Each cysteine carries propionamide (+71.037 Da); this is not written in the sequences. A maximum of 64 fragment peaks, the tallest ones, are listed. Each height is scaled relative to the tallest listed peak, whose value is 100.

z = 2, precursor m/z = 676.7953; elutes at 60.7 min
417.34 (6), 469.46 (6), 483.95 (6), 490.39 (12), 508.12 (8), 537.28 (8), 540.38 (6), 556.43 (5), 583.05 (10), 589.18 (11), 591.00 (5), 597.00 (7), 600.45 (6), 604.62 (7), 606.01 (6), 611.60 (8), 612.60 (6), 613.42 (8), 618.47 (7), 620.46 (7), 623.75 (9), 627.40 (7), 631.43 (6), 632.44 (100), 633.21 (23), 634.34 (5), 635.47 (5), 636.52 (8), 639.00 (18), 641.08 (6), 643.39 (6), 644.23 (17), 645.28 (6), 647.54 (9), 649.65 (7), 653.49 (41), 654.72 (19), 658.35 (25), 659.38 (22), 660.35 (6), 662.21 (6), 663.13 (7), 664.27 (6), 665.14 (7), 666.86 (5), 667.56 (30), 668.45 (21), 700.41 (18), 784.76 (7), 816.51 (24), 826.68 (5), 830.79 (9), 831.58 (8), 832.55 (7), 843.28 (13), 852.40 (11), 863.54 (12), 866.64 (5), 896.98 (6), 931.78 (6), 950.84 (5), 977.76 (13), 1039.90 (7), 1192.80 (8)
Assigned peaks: 537.28: y5+; 700.41: y6+; 863.54: y7+; 490.39: b4+; 653.49: b5+; 816.51: b6+; 635.47: b5-H2O+; 636.52: b5-NH3+; 667.56: precursor-H2O++
Candidate: VYINYYDM[Oxidation]NAA - 0.99
Formula: C61H85N13O20S; Calculated mass: 1351.5755 Da; Precursor error: +0.4 ppm; Backbone bonds with an ion: 3 of 10; Precursor neutral mass: 1351.576 Da

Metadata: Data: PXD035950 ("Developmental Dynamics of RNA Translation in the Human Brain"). Sample source (organism): Homo sapiens. Protein cleavage by trypsin. Fragmentation was carried out by CID, with LTQ Orbitrap Velos as the instrument. The fragment scans are low resolution (about ±0.5 m/z).